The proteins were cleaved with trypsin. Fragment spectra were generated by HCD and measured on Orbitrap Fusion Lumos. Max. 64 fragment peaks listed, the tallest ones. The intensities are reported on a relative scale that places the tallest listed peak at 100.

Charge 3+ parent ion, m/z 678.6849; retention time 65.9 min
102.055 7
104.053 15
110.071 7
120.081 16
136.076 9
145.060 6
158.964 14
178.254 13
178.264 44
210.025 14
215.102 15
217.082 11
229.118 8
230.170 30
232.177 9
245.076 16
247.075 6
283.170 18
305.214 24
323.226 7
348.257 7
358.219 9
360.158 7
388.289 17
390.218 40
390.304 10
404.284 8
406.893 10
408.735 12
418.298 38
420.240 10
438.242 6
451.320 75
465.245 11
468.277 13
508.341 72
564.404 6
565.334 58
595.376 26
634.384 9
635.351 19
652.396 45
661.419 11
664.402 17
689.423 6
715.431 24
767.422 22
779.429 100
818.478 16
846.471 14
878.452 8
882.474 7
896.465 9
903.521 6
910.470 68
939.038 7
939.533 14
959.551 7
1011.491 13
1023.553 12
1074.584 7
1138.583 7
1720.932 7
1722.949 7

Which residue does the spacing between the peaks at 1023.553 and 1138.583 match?
The gap equals 115.030 and corresponds to aspartate (D), which has a residue mass of 115.027.

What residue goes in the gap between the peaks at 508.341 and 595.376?
Spacing 87.035 -> serine (S), residue mass 87.032.

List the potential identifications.
[TMTpro]-IM[Oxidation]VDMLDEDGSGK[TMTpro]
Estimated probability: 99%

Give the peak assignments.
102.055 is E immonium | 104.053 is M immonium | 145.060 is internal-GS | 215.102 is internal-VD | 217.082 is internal-DE-CO | 229.118 is internal-LD | 245.076 is internal-DE | 247.075 is internal-DM | 305.214 is whole tag | 360.158 is internal-DML | 390.304 is a(1) | 418.298 is b(1) | 451.320 is y(1) | 508.341 is y(2) | 565.334 is b(2) | 595.376 is y(3) | 634.384 is y(4)-H2O | 652.396 is y(4) | 664.402 is b(3) | 715.431 is b(4)-CH4SO | 767.422 is y(5) | 779.429 is b(4) | 846.471 is b(5)-CH4SO | 878.452 is y(6)-H2O | 882.474 is a(5) | 896.465 is y(6) | 910.470 is b(5) | 959.551 is b(6)-CH4SO | 1011.491 is y(7) | 1023.553 is b(6) | 1074.584 is b(7)-CH4SO | 1138.583 is b(7)